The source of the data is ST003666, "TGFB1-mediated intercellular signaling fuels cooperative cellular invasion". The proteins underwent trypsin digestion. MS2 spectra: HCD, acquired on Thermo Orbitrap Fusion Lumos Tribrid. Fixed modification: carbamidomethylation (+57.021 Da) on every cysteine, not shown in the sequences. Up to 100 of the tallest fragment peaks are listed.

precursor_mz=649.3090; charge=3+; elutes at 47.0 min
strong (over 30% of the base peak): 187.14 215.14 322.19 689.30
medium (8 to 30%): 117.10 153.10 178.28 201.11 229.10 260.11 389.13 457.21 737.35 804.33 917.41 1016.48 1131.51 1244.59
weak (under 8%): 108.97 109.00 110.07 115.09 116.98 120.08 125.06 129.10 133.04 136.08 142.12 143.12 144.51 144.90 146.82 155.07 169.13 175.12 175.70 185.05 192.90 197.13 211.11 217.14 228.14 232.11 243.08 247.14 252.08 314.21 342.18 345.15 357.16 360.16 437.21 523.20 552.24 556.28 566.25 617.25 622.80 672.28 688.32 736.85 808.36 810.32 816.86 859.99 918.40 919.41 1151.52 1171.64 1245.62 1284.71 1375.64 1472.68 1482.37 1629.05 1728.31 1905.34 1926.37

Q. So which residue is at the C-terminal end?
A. Arginine (R)

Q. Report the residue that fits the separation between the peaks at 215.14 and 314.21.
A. It works out to 99.07, which fits valine (V) (residue mass 99.07).

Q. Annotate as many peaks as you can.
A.
m/z 175.12: y1 +R
m/z 322.19: y2 +F
m/z 437.21: y3 +D
m/z 552.24: y4 +D
m/z 689.30: y5 +H
m/z 345.15: y5^2
m/z 804.33: y6 +D
m/z 917.41: y7 +I
m/z 1016.48: y8 +V
m/z 1131.51: y9 +D
m/z 566.25: y9^2
m/z 1244.59: y10 +I
m/z 622.80: y10^2
m/z 1375.64: y11 +M
m/z 688.32: y11^2
m/z 1472.68: y12 +P
m/z 736.85: y12^2
m/z 816.86: y13^2 +C
m/z 215.14: b2 +TI
m/z 314.21: b3 +V
m/z 672.28: y5-NH3
m/z 808.36: y13-NH3^2
m/z 197.13: b2-H2O
m/z 187.14: a2
m/z 201.11: PM-CO internal
m/z 229.10: PM internal
m/z 232.11: VC-CO internal
m/z 260.11: VC internal
m/z 342.18: PMI internal
m/z 357.16: VCP internal
m/z 360.16: MID internal
m/z 389.13: CPM internal
m/z 457.21: PMID internal
m/z 556.28: PMIDV internal
m/z 110.07: immonium H
m/z 120.08: immonium F
m/z 133.04: immonium C(cam)
m/z 737.35: y12^2 iso1

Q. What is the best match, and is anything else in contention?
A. TIVCPMIDVIDHDDFR
Reliability: 0.99

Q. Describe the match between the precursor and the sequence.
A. Compared with the calculated m/z (649.3097), the error amounts to -1.1 ppm.

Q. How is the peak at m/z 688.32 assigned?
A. The peak at m/z 688.32 belongs to y11^2, i.e. the last 11 residues (MIDVIDHDDFR), charge 2+.

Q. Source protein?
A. Polypeptide N-acetylgalactosaminyltransferase 10 (GALNT10, Q86SR1), residues 260 to 275.